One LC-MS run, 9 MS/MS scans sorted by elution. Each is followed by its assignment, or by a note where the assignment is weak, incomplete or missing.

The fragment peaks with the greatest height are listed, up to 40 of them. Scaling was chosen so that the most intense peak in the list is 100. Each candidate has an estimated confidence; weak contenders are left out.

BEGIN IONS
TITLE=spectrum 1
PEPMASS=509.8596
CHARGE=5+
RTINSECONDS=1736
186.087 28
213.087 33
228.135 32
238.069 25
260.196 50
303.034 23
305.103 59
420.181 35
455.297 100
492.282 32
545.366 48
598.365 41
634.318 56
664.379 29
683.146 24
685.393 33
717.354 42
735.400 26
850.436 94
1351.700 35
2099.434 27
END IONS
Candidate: KVNLM(+15.99)DASGAEHKAEDDTATAILK picked at isotope +1 (possible, 60%)
Ions assigned: y(2) at 260.196 | b(4) at 455.297 | y(5) at 545.366 | b(6) at 717.354

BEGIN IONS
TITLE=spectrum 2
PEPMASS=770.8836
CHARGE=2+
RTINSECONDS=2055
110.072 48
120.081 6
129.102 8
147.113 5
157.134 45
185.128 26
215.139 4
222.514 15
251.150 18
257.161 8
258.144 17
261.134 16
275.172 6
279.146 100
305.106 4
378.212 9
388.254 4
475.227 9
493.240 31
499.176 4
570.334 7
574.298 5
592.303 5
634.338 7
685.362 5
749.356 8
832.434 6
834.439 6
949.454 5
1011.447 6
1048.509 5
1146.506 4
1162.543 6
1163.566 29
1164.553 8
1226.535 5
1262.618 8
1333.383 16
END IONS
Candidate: (+27.99)-IHVDVDSSGNTLQK (probable, 85%)
PTMs: formylation on the N-terminus
Precursor mass error: -0.2 ppm
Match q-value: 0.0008
Ions assigned: immonium H at 110.072 | y(1)-H2O at 129.102 | y(1) at 147.113 | TL internal at 215.139 | a(2) at 251.150 | y(2)-H2O at 257.161 | y(2)-NH3 at 258.144 | b(2)-H2O at 261.134 | y(2) at 275.172 | b(2) at 279.146 | b(3) at 378.212 | y(3) at 388.254 | y(9)++ at 475.227 | b(4) at 493.240 | b(5)-H2O at 574.298 | b(5) at 592.303 | y(8) at 834.439 | y(9) at 949.454 | y(10) at 1048.509 | y(11)-NH3 at 1146.506 | y(11) at 1163.566 | y(12) at 1262.618

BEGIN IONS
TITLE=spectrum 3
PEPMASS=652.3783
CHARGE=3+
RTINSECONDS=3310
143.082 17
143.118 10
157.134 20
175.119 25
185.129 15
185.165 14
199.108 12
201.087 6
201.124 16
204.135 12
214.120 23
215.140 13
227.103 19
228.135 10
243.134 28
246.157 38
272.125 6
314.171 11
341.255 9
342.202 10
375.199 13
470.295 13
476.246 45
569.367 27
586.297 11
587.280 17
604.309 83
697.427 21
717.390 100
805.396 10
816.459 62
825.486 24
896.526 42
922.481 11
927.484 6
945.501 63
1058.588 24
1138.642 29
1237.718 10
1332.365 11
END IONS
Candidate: KVLEVQQALEVIQTEAR picked at isotope +1 (confident, 99%)
PTMs: none
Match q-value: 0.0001
Ions assigned: AL-CO internal at 157.134 | y(1) at 175.119 | AL internal at 185.129 | EA internal at 201.087 | LE-CO internal at 215.140 | VQ internal at 228.135 | LE internal at 243.134 | y(2) at 246.157 | ALE internal at 314.171 | b(3) at 341.255 | VLE internal at 342.202 | y(3) at 375.199 | b(4) at 470.295 | y(4) at 476.246 | b(5) at 569.367 | y(5)-H2O at 586.297 | y(5)-NH3 at 587.280 | y(5) at 604.309 | b(6) at 697.427 | y(6) at 717.390 | y(7) at 816.459 | b(7) at 825.486 | b(8) at 896.526 | y(8)-H2O at 927.484 | y(8) at 945.501 | y(9) at 1058.588 | b(10) at 1138.642 | b(11) at 1237.718

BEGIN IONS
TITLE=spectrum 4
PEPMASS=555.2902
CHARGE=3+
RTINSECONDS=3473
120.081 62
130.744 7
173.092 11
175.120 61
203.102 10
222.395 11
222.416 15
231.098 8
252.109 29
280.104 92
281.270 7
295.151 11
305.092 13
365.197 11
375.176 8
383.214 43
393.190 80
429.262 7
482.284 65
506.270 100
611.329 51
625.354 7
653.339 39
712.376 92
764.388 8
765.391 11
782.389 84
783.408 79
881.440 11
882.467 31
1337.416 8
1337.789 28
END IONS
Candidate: (+27.99)-NHLLFEVATEVAHR (probable, 85%)
PTMs: formylation on the N-terminus
Precursor mass error: +0.6 ppm
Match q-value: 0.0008
Ions assigned: immonium F at 120.081 | AT internal at 173.092 | y(1) at 175.120 | TE-CO internal at 203.102 | TE internal at 231.098 | a(2) at 252.109 | b(2) at 280.104 | y(2)-NH3 at 295.151 | a(3) at 365.197 | b(3)-H2O at 375.176 | y(3) at 383.214 | b(3) at 393.190 | y(4) at 482.284 | b(4) at 506.270 | y(5) at 611.329 | b(5) at 653.339 | y(6) at 712.376 | y(7)-H2O at 765.391 | b(6) at 782.389 | y(7) at 783.408 | b(7) at 881.440 | y(8) at 882.467

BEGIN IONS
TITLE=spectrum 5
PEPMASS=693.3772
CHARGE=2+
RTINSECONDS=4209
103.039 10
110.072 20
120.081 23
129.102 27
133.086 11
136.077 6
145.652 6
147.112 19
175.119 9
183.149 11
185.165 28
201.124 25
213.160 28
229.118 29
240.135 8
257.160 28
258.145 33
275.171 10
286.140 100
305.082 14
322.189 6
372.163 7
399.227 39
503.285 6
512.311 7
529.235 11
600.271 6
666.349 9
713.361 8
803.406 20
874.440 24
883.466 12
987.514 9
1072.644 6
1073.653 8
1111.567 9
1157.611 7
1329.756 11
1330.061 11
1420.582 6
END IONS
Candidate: (+27.99)-SIGLIAHYLDQK (probable, 85%)
PTMs: formylation on the N-terminus
Precursor mass error: +3.4 ppm
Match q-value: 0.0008
Ions assigned: immonium H at 110.072 | y(1)-H2O at 129.102 | immonium Y at 136.077 | y(1) at 147.112 | a(2) at 201.124 | b(2) at 229.118 | y(2)-H2O at 257.160 | a(3) at 258.145 | y(2) at 275.171 | b(3) at 286.140 | IAH internal at 322.189 | b(4) at 399.227 | y(4) at 503.285 | b(5) at 512.311 | y(5) at 666.349 | y(6) at 803.406 | y(7) at 874.440 | b(8) at 883.466 | y(8) at 987.514 | b(10) at 1111.567 | y(10) at 1157.611

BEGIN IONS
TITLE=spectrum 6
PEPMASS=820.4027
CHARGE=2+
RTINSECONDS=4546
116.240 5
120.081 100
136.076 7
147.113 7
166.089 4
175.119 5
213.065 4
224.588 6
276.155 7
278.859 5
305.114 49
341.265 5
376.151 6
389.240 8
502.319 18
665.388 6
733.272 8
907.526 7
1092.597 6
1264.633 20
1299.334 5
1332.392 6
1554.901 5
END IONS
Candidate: (+27.99)-EFAGDNAELYLLEK (probable, 90%)
PTMs: formylation on the N-terminus
Precursor mass error: +8.0 ppm
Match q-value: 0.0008
Ions assigned: immonium F at 120.081 | immonium Y at 136.076 | y(1) at 147.113 | y(2) at 276.155 | b(2) at 305.114 | b(3) at 376.151 | y(3) at 389.240 | y(4) at 502.319 | y(5) at 665.388 | y(9) at 1092.597 | y(11) at 1264.633

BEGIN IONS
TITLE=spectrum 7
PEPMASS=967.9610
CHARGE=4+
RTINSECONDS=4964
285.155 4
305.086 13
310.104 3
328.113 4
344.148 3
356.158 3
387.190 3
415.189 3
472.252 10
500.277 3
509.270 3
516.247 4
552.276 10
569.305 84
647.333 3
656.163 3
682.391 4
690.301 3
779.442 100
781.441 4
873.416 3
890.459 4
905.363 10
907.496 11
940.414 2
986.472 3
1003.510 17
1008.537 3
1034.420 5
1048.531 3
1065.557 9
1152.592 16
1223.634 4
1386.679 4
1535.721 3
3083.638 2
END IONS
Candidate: LSLGEFLNEPSFGGSWADEVEDTYASGTQPLPPAER picked at isotope +2 (probable, 90%)
PTMs: none
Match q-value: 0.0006
Ions assigned: y(5)++ at 285.155 | y(4) at 472.252 | b(5) at 500.277 | y(5)-NH3 at 552.276 | y(5) at 569.305 | b(6) at 647.333 | y(6) at 682.391 | y(7) at 779.442 | y(8)-NH3 at 890.459 | y(8) at 907.496 | b(9)-NH3 at 986.472 | b(9) at 1003.510 | y(9) at 1008.537 | y(10)-NH3 at 1048.531 | y(10) at 1065.557 | y(11) at 1152.592 | y(12) at 1223.634 | y(13) at 1386.679 | b(15) at 1535.721

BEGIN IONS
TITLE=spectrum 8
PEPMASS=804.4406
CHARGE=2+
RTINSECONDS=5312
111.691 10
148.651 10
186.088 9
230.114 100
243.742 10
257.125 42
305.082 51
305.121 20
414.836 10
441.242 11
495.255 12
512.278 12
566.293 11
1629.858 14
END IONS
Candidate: NAAIAAALAIAEAINPN (probable, 90%)
PTMs: none
Precursor mass error: -0.8 ppm
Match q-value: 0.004
Cleavage: one end was not made by the enzyme
Ions assigned: b(2) at 186.088 | y(2) at 230.114 | b(3) at 257.125 | b(5) at 441.242 | b(6)-NH3 at 495.255 | b(6) at 512.278 | b(7)-NH3 at 566.293

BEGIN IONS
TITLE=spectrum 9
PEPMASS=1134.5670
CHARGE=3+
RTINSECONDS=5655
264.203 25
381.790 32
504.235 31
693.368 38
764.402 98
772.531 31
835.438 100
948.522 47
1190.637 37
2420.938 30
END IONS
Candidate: FISTDSAGISVDETTTENDLIELIAAFQATAR picked at isotope +2 (possible, 45%); FISTDSAGISVDETTTEN(+0.98)DLIELIAAFQATAR picked at isotope +1 (unlikely, 15%)
The 1 Da shift has two readings: isotope or deamidation.
Ions assigned for the leading candidate: y(6) at 693.368 | y(7) at 764.402 | y(8) at 835.438 | y(9) at 948.522

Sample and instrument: Organism: Sordaria macrospora. The protease used was trypsin. Run on Q Exactive HF, fragmented with HCD.